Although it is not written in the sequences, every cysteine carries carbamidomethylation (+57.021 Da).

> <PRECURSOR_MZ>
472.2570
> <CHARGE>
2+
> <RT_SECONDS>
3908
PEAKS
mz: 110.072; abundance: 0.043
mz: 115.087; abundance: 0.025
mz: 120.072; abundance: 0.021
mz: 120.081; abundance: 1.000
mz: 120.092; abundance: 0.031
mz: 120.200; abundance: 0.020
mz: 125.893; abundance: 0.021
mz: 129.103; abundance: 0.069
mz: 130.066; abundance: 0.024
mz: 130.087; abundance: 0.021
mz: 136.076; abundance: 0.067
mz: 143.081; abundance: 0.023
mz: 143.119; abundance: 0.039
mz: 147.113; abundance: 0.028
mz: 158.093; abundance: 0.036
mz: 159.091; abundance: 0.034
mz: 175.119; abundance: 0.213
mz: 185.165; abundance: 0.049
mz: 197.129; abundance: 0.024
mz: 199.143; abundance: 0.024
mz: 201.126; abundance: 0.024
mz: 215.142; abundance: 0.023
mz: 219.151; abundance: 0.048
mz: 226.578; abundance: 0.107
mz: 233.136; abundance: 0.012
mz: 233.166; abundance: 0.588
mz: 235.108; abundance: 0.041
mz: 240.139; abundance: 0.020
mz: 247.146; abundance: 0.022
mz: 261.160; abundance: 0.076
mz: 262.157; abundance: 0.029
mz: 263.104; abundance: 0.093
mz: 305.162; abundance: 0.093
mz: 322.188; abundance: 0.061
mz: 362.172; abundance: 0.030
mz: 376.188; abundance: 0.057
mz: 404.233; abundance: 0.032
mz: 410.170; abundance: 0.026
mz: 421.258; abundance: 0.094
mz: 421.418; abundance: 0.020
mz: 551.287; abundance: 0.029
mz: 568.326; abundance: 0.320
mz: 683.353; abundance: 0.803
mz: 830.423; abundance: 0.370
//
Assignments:
120.081  imm(F)
158.093  y1-NH3
175.119  y1
219.151  internal-FV-CO
233.166  a2
235.108  internal-FD-CO
247.146  internal-FV
261.160  b2
263.104  internal-FD
305.162  y2-NH3
322.188  y2
362.172  internal-DFV
376.188  b3
404.233  y3-NH3
410.170  internal-FDF
421.258  y3
568.326  y4
683.353  y5
830.423  y6
Best hit: LFDFVFR (confidence 0.99)
Modified residues: none; Elemental formula: C48H66N10O10; Monoisotopic mass: 942.4963 Da; Precursor mass error: +3.3 ppm; Cleavages seen: 6 of 6; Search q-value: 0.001; Stretches of unproven order: none

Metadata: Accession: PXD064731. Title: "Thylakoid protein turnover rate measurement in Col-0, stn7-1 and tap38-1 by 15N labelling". The sample was taken from Arabidopsis thaliana. Sample details: strain: Col-0; genotype: wild type; treatment: 15N metabolic labelling. The protein sample was treated with trypsin for digestion. The peptide ions were fragmented by HCD; the mass spectrometer was Orbitrap Exploris 240.